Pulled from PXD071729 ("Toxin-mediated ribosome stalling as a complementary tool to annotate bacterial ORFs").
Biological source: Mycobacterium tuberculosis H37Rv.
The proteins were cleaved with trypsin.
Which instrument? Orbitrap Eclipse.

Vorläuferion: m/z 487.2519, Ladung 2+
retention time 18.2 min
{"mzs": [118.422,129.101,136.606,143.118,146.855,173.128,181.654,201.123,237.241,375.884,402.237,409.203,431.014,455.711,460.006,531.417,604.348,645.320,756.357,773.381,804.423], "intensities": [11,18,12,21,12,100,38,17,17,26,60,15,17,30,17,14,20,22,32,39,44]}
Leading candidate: TVQNEPSAK
Confidence: secure
Also possible: none in contention
Modifications: none; Protein: Protein Rv2204c (Rv2204c, P9WMN5); Residues: 2-10; Species: Mycobacterium tuberculosis; Residues the ladder does not order: T1-V2, N4-E5, P6-S7, A8-K9
Interpreted peaks: 173.128 a2, 402.237 y4, 773.381 y7, 756.357 b7, 645.320 y6, 129.101 y1-H2O, 201.123 b2